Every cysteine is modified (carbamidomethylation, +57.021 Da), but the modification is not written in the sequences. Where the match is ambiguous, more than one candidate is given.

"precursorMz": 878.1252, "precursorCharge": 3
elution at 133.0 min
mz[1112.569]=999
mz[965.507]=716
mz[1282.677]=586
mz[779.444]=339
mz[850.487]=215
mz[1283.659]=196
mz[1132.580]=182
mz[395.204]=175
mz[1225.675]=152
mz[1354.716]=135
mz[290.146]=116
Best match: ATHGPEVLGGVGGFAGLFDASALLGYR
Conf.: 90%
Close rivals: none
Modified residues: none
Bonds covered: 8 of 26
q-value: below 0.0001
Protein: Phosphoribosylformylglycinamidine cyclo-ligase (purM, A0A4Y4B8Z0)
Measured neutral mass: 2631.354 Da
What each peak is:
y3	395.204
y7	779.444
y8	850.487
y9	965.507
y10	1112.569
b13	1132.580
y11	1225.675
y12	1282.677

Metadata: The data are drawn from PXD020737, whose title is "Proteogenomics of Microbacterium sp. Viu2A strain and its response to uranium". This sample is of Microbacterium sp. origin. Conditions of this sample: strain: Viu2A. The protease used was trypsin. Acquisition instrument: Q Exactive HF.